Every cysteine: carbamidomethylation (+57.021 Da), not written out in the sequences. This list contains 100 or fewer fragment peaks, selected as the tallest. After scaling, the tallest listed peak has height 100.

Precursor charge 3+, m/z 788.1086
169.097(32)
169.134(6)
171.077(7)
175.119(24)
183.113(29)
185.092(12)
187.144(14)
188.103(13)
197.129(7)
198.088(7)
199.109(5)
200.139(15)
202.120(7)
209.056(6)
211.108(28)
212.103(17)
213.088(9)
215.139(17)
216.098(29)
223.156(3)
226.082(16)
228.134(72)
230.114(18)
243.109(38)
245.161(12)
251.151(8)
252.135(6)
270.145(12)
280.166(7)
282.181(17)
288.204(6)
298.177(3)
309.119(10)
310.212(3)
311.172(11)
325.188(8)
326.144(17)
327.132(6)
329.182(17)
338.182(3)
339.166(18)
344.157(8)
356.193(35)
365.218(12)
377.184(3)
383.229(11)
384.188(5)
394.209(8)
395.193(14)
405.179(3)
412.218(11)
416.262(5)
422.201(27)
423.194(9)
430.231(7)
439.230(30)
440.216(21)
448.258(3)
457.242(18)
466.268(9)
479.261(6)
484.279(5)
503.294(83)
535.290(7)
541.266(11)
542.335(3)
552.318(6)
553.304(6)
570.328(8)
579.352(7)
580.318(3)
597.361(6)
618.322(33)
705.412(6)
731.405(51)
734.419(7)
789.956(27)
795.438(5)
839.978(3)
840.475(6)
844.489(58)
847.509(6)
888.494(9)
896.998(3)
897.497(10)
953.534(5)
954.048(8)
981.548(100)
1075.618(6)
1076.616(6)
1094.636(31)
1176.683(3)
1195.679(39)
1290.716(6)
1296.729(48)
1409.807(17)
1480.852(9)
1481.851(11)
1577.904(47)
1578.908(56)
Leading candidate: LNQTLNTPALTTLHLLDSQLR
Est. probability: 99%
Modified residues: none; Calculated monoisotopic mass: 2361.3016 Da; Explained intensity: 79%; Bond coverage: 19 of 20; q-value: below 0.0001; Neutral mass: 2361.304 Da; Residues whose order the peaks leave open: L1-N2
Assignments: 169.097 -> int(PA), 175.119 -> y1, 187.144 -> int(TL-CO), 188.103 -> int(NT-CO), 197.129 -> int(TL-H2O), 198.088 -> int(NT-H2O), 199.109 -> int(TP), 200.139 -> a2, 202.120 -> int(QT-CO), 211.108 -> b2-NH3, 212.103 -> int(QT-H2O), 215.139 -> int(TL), 216.098 -> int(NT), 223.156 -> int(LH-CO), 228.134 -> b2, 230.114 -> int(QT), 243.109 -> int(NQ), 251.151 -> int(LH), 252.135 -> int(TPA-H2O), 270.145 -> int(TPA), 282.181 -> int(PAL), 288.204 -> y2, 311.172 -> int(TLN-H2O), 326.144 -> int(NQT-H2O), 329.182 -> int(TLN), 338.182 -> b3-H2O, 339.166 -> b3-NH3, 344.157 -> int(NQT), 356.193 -> b3, 383.229 -> int(TPAL), 384.188 -> int(NTPA), 416.262 -> y3, 430.231 -> int(TLNT), 439.230 -> b4-H2O, 440.216 -> b4-NH3, 457.242 -> b4, 479.261 -> int(HLLD), 484.279 -> int(PALTT), 503.294 -> y4, 552.318 -> b5-H2O, 553.304 -> b5-NH3, 570.328 -> b5, 597.361 -> int(PALTTL), 618.322 -> y5, 705.412 -> y12++, 731.405 -> y6, 839.978 -> y15++, 840.475 -> y15++ isotope, 844.489 -> y7, 888.494 -> y16-NH3++, 896.998 -> y16++, 953.534 -> y17++, 981.548 -> y8, 1076.616 -> y9-H2O, 1094.636 -> y9, 1195.679 -> y10, 1296.729 -> y11, 1409.807 -> y12, 1480.852 -> y13, 1481.851 -> y13 isotope, 1577.904 -> y14, 1578.908 -> y14 isotope

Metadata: The sample analysed here came from Microbacterium sp. Recorded for this sample: strain: HG3. Enzyme: trypsin. Recorded on Q Exactive HF.